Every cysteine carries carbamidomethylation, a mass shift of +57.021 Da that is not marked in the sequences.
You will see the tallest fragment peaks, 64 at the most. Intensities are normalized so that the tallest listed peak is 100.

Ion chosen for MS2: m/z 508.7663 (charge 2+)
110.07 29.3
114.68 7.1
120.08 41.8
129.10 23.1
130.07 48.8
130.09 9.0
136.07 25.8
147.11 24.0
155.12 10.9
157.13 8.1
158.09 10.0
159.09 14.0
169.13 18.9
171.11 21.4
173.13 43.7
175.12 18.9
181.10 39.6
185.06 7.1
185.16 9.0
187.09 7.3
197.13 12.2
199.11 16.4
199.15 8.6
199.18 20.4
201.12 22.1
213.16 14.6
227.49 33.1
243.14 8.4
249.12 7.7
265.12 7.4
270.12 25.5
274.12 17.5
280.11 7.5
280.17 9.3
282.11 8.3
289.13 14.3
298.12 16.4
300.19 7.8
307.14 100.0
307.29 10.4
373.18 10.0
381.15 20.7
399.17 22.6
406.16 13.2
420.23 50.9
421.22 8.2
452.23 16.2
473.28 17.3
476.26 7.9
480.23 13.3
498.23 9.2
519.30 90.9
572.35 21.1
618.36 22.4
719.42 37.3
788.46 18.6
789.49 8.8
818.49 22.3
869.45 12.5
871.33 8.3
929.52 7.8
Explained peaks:
y1 147.11
y2 307.14
y3 420.23
y4 519.30
y5 618.36
y6 719.42
b2 298.12
b3 399.17
b4 498.23
y1-H2O 129.10
y1-NH3 130.09
y2-H2O 289.13
b2-H2O 280.11
b3-H2O 381.15
b4-H2O 480.23
a2 270.12
immonium W 159.09
Proposed peptide: (pyro)-QWTVVICK
ID confidence: very strong
PTMs: cyclisation to pyroglutamate on the N-terminus
Precursor error: +1.9 ppm
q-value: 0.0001
Protein: Desmocollin 2 (DSC2, A0A3Q1M6K2)
Residues: 571-578
Organism: Bos taurus
Order not shown by the fragments: Q1-W2

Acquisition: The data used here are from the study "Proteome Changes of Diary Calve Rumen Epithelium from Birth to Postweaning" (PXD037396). Species of origin: Bos taurus. Recorded for this sample: strain: Holstein; material: rumen epithelium. Proteolytic enzyme: trypsin. Spectra from Q Exactive HF, fragmentation method HCD.